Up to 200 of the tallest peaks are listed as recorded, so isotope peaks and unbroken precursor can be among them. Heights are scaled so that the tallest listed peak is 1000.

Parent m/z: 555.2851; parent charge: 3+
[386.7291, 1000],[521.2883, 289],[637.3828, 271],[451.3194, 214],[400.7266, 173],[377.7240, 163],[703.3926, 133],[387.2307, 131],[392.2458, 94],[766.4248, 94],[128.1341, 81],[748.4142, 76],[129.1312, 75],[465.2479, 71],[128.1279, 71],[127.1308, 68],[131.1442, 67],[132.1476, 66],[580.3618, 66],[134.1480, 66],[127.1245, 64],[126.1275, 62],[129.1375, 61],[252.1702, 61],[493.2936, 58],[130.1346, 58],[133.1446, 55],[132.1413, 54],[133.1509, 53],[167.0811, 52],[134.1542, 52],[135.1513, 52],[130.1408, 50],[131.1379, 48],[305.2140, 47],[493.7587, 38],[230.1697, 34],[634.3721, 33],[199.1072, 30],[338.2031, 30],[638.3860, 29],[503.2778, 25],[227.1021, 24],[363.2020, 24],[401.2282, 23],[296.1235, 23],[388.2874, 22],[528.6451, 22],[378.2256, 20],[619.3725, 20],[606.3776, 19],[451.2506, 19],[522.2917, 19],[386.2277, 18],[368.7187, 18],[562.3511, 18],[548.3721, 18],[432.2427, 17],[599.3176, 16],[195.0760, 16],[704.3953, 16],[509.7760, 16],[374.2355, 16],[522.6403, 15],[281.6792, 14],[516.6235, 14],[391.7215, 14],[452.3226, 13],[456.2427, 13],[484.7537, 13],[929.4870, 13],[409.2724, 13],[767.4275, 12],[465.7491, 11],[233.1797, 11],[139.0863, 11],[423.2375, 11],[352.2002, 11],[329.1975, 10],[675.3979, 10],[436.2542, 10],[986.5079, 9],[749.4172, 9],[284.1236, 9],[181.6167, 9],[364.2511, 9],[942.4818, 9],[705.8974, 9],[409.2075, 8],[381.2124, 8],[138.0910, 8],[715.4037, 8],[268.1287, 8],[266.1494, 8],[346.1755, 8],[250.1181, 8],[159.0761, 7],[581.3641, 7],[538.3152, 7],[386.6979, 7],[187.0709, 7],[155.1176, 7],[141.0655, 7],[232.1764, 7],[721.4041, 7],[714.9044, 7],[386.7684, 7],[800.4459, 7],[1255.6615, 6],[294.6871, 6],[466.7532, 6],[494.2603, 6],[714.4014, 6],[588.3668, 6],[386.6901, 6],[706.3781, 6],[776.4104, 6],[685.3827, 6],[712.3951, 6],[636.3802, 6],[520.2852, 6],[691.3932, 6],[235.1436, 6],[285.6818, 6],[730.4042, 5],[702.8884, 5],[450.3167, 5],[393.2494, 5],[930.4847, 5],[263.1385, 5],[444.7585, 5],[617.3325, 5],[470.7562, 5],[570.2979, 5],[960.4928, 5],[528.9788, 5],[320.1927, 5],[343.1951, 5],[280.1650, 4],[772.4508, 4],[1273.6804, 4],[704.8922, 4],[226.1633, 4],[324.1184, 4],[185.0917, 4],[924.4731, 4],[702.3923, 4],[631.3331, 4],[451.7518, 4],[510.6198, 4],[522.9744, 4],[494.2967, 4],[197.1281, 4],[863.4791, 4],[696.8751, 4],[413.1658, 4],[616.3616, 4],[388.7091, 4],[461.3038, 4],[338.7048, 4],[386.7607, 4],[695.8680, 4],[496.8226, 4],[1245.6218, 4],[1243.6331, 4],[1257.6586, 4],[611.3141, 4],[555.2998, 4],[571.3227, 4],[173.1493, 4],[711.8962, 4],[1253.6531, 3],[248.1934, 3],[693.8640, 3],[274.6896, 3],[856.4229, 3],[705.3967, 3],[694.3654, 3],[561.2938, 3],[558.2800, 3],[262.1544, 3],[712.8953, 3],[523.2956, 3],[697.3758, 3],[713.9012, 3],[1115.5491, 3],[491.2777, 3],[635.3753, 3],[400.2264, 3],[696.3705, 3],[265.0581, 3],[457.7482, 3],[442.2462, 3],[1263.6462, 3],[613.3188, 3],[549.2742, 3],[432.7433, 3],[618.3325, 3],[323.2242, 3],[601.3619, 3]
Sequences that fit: {"(+304.21)-SEIS(+79.97)PEGEK(+304.21)": "confident, 99%"}
Molecular formula: C56[13C]14H117N12[15N]4O27P
Monoisotopic mass: 1662.8363 Da
Intensity explained: 52%
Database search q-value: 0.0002
Protein match: Serine/threonine-protein kinase Nek1 (NEK1, Q96PY6)
Protein positions: 834-842
Stretches of unproven order: none
Labelled peaks: 126.1275 reporter, 127.1245 reporter, 127.1308 reporter, 128.1279 reporter, 128.1341 reporter, 129.1312 reporter, 129.1375 reporter, 130.1346 reporter, 130.1408 reporter, 131.1379 reporter, 131.1442 reporter, 132.1413 reporter, 132.1476 reporter, 133.1446 reporter, 133.1509 reporter, 134.1480 reporter, 134.1542 reporter, 135.1513 reporter, 159.0761 int. EG-CO, 187.0709 int. EG, 199.1072 int. PE-CO, 226.1633 y1(2+), 227.1021 int. PE, 265.0581 int. S(+79.97)P, 281.6792 y2-H2O(2+), 284.1236 int. PEG, 305.2140 whole tag, 364.2511 a1, 392.2458 b1, 393.2494 b1 iso1, 413.1658 int. PEGE, 423.2375 y5-H2O(2+), 432.2427 y5(2+), 432.7433 y5(2+) iso1, 451.3194 y1, 452.3226 y1 iso1, 493.2936 a2, 494.2967 a2 iso1, 503.2778 b2-H2O, 521.2883 b2, 522.2917 b2 iso1, 523.2956 b2 iso2, 562.3511 y2-H2O, 580.3618 y2, 581.3641 y2 iso1, 606.3776 a3, 616.3616 b3-H2O, 619.3725 y3-H2O, 634.3721 b3, 635.3753 b3 iso1, 637.3828 y3, 638.3860 y3 iso1, 703.3926 b4-H3PO4, 704.3953 b4-H3PO4 iso1, 705.3967 b4-H3PO4 iso2, 748.4142 y4-H2O, 749.4172 y4-H2O iso1, 766.4248 y4, 767.4275 y4 iso1, 800.4459 b5-H3PO4, 863.4791 y5, 929.4870 b6-H3PO4, 930.4847 b6-H3PO4 iso1, 986.5079 b7-H3PO4, 1115.5491 b8-H3PO4

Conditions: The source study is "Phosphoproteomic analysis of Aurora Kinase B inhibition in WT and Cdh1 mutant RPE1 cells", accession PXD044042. Derived from Homo sapiens. Experimental condition: strain: RPE1; material: cells; tmt mix: wild type and Cdh1 mutant, barasertib and untreated. The protease here was trypsin. The mass spectrometer used was Orbitrap Eclipse, with HCD as the fragmentation method.